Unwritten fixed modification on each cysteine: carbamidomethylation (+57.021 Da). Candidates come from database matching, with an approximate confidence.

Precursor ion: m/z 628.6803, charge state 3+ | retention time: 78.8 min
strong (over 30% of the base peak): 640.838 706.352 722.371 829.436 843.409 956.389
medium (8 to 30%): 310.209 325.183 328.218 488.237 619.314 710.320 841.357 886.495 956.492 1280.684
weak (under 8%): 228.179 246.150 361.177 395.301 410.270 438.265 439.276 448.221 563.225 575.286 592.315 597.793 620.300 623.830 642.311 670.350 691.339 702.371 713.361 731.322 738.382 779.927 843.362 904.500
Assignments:
310.209 → b3-H2O
325.183 → int PQV
328.218 → b3
438.265 → int PQVL
592.315 → y10^2
619.314 → y5
640.838 → y11^2
706.352 → y6
713.361 → y12-H2O^2
722.371 → y12^2
829.436 → y14^2
843.409 → y7
956.492 → y8
Leading candidate: ILTIYPQVLHSLMEAR (0.99)
Modifications: none
Chemical formula: C86H142N22O23S
Explained intensity: 61%
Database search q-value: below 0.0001
Order taken from the database: Q7-V8, L12-R16

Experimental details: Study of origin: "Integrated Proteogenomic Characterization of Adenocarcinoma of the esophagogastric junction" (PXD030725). The specimen is from Homo sapiens. Proteomic and phosphoproteomic profiling of esophagogastric junction adenocarcinoma tumors and paired normal adjacent tissues from patients. The design supports tumor versus normal adjacent tissue comparisons and comparison of proteomic subtypes among tumors. The peptides result from digestion with trypsin. Measured on autoflex.